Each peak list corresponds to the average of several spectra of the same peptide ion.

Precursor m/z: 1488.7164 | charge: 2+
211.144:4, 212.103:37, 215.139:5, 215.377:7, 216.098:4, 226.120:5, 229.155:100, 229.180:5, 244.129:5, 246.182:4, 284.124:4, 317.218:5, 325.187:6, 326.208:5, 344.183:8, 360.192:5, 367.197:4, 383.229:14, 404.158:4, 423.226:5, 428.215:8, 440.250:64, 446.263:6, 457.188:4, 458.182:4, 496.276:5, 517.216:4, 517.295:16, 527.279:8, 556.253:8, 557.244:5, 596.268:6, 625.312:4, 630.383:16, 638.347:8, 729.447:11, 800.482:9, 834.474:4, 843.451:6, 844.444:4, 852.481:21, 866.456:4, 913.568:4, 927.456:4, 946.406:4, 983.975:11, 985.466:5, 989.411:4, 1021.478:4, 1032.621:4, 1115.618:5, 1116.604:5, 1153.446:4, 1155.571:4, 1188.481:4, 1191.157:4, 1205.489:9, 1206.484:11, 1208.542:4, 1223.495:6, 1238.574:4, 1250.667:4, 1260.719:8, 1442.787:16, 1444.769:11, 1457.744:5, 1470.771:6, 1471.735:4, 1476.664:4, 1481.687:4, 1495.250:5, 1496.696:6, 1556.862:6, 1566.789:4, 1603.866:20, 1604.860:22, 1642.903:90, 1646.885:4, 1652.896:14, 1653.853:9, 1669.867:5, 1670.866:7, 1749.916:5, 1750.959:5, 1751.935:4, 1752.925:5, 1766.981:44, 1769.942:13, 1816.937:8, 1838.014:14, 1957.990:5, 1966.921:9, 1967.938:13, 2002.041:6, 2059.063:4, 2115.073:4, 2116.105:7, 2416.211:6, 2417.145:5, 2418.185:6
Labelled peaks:
- y(2) +VK, 246.18
- y(3) +A, 317.22
- y(4) +E, 446.26
- y(5) +A, 517.30
- y(6) +I, 630.38
- y(7) +V, 729.45
- y(8) +A, 800.48
- y(9) +L, 913.57
- y(15), 1442.79
- y(17) +NL, 1669.87
- y(18) +P, 1766.98
- y(19) +A, 1838.01
- y(22) +GGY, 2115.07
- y(25) +GDE, 2416.21
- y(2)-NH3, 229.16
- y(17)-NH3, 1652.90
- y(18)-NH3, 1749.92
- int. PNL, 325.19
- y(17) isotope, 1670.87
- y(22) isotope, 2116.11
Suggested sequence: M[Carboxy]NTAVGDEGGYAPNLGSNAEALAVIAEAVK (0.90)
Modifications: carboxylation on M1
Formula: C126H202N34O47S
Theoretical neutral mass: 2975.4182 Da
Explained intensity: 30%
Backbone bonds with an ion: 14 of 29
Protein: Enolase (eno, P0A6P9)
Organism: Escherichia coli
Order taken from the database: M1-V5, G6-E8, G9-Y11, N14-L15, G16-A21, V29-K30

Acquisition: Sample origin: Escherichia coli. Fragmentation type: HCD.